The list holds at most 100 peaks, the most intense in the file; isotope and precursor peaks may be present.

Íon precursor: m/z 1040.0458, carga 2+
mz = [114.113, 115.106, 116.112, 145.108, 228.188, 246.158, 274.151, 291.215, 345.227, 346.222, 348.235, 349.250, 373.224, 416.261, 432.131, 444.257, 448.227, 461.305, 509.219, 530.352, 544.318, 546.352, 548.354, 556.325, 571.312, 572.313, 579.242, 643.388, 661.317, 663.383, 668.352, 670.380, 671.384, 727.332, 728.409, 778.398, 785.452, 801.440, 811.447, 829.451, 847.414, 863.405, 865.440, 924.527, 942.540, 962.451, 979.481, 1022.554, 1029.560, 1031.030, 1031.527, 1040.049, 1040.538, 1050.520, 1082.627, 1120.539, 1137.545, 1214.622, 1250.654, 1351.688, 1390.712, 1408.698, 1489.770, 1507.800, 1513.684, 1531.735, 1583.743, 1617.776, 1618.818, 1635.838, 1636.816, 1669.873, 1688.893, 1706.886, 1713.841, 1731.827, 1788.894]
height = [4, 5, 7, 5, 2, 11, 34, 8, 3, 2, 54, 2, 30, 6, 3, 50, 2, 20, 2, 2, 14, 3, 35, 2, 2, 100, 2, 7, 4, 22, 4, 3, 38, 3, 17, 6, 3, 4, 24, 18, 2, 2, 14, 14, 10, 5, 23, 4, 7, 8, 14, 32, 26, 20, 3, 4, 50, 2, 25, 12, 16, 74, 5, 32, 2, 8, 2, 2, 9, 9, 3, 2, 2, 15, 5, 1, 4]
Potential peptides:
#1 [+144.1021]-EVAQVGTISANSDDSIGK[+144.1021]: 99%
Modified residues: an iTRAQ 4-plex tag on the N-terminus and an iTRAQ 4-plex tag on K18; Chemical formula: C81[13C]6H147N23[15N]2O33; Theoretical neutral mass: 2078.0735 Da; Matched intensity: 89%; Backbone bonds with an ion: 16 of 17; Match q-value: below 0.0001; Protein match: Chaperonin GroEL (groEL, B5EN19); Residues: 143-160; Species: Acidithiobacillus ferrooxidans; Order not fixed by the main ion series: S15-I16
Matched peaks: 114.11 is tag reporter, 115.11 is tag reporter, 116.11 is tag reporter, 145.11 is whole tag, 246.16 is a1, 274.15 is b1, 291.22 is y1, 345.23 is a2, 348.24 is y2, 373.22 is b2, 416.26 is a3, 444.26 is b3, 530.35 is y4-H2O, 544.32 is a4, 548.35 is y4, 572.31 is b4, 643.39 is a5, 663.38 is y5, 671.38 is b5, 728.41 is b6, 778.40 is y6, 811.45 is b7-H2O, 829.45 is b7, 847.41 is y7-H2O, 865.44 is y7, 924.53 is b8-H2O, 942.54 is b8, 962.45 is y8-NH3, 979.48 is y8, 1029.56 is b9, 1031.03 is p-H2O 2+, 1031.53 is p-NH3 2+, 1040.05 is p 2+, 1050.52 is y9, 1120.54 is y10-NH3, 1137.55 is y10, 1250.65 is y11, 1351.69 is y12, 1390.71 is y13-H2O, 1408.70 is y13, 1489.77 is y14-H2O, 1507.80 is y14, 1531.74 is b14, 1618.82 is y15-NH3, 1635.84 is y15, 1706.89 is y16, 1713.84 is b16-H2O, 1731.83 is b16, 1788.89 is b17

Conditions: Origin (species): Acidithiobacillus ferrooxidans ATCC 53993. Recorded for this sample: strain: ATCC 53993; material: cells; itraq mix: control (114), adapted to 100 mM CdSO4 (115), 60 min shock in 75 mM CdSO4 (116). The protease used was trypsin. MS/MS acquired on TripleTOF 5600.